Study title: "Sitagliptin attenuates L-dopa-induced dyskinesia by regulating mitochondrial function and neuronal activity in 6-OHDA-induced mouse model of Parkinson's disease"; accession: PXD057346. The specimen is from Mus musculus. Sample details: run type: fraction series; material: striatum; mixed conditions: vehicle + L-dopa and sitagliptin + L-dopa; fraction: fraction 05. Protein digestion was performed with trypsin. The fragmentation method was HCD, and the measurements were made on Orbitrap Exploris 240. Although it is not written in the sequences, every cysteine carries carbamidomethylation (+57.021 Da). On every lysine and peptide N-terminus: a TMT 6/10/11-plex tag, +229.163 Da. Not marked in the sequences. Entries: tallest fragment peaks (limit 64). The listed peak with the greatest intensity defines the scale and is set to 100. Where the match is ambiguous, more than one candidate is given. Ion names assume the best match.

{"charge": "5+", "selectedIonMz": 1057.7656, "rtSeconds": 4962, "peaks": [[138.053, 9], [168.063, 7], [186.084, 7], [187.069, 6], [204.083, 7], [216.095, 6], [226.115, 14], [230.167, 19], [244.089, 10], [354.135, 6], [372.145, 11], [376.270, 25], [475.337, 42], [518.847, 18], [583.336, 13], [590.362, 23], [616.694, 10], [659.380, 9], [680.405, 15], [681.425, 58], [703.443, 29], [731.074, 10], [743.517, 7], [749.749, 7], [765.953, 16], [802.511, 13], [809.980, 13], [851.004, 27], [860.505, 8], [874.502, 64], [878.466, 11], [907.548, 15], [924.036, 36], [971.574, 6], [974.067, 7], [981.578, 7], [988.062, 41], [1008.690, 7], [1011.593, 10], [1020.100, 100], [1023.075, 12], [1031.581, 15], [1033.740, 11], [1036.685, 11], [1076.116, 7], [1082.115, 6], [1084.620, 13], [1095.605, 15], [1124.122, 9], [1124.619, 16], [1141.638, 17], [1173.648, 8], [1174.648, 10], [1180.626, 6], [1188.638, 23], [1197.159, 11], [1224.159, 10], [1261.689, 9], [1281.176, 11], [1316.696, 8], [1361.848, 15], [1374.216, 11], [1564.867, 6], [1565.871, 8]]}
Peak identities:
- 186.084: internal QG
- 187.069: internal GE
- 216.095: internal QS
- 226.115: internal PQ
- 230.167: intact tag
- 244.089: internal DQ
- 372.145: internal DQQ
- 376.270: y1
- 475.337: y2
- 518.847: b5^2
- 583.336: b11^3
- 590.362: y3
- 680.405: y14^3
- 681.425: b8^2
- 703.443: y4
- 743.517: b2
- 749.749: b16^3
- 765.953: y9^2
- 802.511: y5
- 809.980: b10^2
- 851.004: y11^2
- 874.502: b11^2
- 907.548: y12^2
- 924.036: b12^2
- 971.574: y13^2
- 988.062: b13^2
- 1008.690: a5
- 1011.593: y14-NH3^2
- 1020.100: y14^2
- 1023.075: b14-NH3^2
- 1031.581: b14^2
- 1036.685: b5
- 1076.116: y15-NH3^2
- 1084.620: y15^2
- 1095.605: b15^2
- 1124.122: b16^2
- 1124.619: b16^2+i
- 1141.638: y16^2
- 1173.648: y8
- 1174.648: y8+i
- 1188.638: b17^2
- 1197.159: y17-NH3^2
- 1224.159: b18^2
- 1281.176: b19^2
- 1316.696: b20^2
- 1361.848: b8
- 1374.216: b21^2
Interpretation: RKPPVPLDWAEVQSQGEANADQQNEPQLGLKDQQVLDVK
Match probability: 99%
Modifications: only the fixed ones
Elemental formula: C221[13C]16H383N59[15N]4O72
Theoretical neutral mass: 5283.8663 Da
Error: -14.1 ppm
Explained intensity: 87%
Cleavages seen: 28 of 38